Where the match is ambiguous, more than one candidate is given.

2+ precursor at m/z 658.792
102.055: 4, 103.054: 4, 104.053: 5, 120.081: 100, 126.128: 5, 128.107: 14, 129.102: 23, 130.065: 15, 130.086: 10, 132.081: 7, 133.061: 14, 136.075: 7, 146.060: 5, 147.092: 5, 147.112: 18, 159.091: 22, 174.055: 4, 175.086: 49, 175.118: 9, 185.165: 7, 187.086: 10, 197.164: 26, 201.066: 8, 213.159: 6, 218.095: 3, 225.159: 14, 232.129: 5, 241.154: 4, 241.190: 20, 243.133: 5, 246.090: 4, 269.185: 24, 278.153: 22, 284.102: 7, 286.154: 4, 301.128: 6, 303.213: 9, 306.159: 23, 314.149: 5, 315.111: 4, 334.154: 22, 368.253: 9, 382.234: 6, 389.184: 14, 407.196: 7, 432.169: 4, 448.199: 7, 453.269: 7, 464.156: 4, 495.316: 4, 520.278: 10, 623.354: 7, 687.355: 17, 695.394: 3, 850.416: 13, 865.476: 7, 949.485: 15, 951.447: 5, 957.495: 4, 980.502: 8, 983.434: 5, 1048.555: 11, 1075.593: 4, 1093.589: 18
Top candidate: FWNM[+15.9949]W[+15.9949]LEMK
Est. probability: 85%
Not ruled out: none of these - 15%
PTMs: oxidation on M4 and oxidation on W5
Elemental formula: C62H85N13O15S2
Matched intensity: 39%
Cleavages seen: 6 of 8
Order taken from the database: F1-W2, M4-W5
Interpreted peaks: immonium F (120.081); y1-H2O (129.102); a2 (306.159); b2 (334.154); y2 (278.153); immonium W (159.091); y1 (147.112); y3-H2O (389.184); y4 (520.278); y1-NH3 (130.086); y3 (407.196); b3 (448.199); immonium M (104.053); y7 (983.434); immonium E (102.055); int. NM[+15.9949]W[+15.9949] (464.156)

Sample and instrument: Species in the dataset: Aedes aegypti and Dengue virus. Cleaved with trypsin.